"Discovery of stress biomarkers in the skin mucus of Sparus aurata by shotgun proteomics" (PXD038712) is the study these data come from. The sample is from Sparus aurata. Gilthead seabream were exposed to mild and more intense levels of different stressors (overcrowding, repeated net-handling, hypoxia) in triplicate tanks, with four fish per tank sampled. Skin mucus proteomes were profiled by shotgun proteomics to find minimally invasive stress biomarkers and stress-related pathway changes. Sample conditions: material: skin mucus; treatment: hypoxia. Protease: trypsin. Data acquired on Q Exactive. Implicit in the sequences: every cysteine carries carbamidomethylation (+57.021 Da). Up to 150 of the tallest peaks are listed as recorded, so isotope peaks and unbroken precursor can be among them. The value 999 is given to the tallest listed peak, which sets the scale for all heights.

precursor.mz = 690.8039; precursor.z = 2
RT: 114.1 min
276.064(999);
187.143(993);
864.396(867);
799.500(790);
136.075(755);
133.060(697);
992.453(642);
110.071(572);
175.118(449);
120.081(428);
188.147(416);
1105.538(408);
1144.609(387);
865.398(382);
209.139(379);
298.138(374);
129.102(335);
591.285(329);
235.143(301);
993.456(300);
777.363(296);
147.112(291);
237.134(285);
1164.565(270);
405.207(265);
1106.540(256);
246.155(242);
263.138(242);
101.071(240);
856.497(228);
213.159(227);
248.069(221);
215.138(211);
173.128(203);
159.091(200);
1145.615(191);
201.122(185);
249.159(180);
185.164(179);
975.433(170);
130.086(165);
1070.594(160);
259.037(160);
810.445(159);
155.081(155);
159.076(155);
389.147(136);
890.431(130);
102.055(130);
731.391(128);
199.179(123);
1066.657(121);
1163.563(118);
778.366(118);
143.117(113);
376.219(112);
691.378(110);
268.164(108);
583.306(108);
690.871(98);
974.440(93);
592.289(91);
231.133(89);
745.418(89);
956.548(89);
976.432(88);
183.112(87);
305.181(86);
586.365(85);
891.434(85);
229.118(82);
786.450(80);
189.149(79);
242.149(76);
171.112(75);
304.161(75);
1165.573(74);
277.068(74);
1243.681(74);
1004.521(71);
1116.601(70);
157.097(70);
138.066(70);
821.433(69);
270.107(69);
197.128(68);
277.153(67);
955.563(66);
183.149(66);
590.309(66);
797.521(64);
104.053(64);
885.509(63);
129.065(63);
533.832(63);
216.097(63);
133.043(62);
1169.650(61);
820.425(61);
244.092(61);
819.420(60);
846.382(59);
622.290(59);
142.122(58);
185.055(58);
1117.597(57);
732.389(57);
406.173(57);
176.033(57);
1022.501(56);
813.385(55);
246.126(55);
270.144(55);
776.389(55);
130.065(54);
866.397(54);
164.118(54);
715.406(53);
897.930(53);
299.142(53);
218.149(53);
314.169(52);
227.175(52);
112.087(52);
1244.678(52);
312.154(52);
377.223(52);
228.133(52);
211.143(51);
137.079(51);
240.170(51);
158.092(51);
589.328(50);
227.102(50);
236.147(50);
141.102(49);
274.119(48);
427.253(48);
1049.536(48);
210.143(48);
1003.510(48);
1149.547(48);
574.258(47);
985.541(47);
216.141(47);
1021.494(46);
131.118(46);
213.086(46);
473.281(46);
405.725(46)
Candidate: DCLQSWWTER (prob. 0.99)
Modifications: only the fixed ones
Calculated mass: 1379.5928 Da
Intensity explained: 30%
Order not fixed by the main ion series: D1-C2
Annotation: immonium Q 101.071; immonium E 102.055; immonium R-17 112.087; immonium C(cam) 133.043; y1-17 158.092; immonium W 159.091; y1 175.118; a2 248.069; b2 276.064; b2 iso1 277.068; y2 304.161; b3 389.147; y3 405.207; y4-17 574.258; y4 591.285; y4 iso1 592.289; y5 777.363; y5 iso1 778.366; y6-18 846.382; y6 864.396; y6 iso1 865.398; y6 iso2 866.397; y7-18 974.440; y7-17 975.433; y7-17 iso1 976.432; y7 992.453; y7 iso1 993.456; y8 1105.538; y8 iso1 1106.540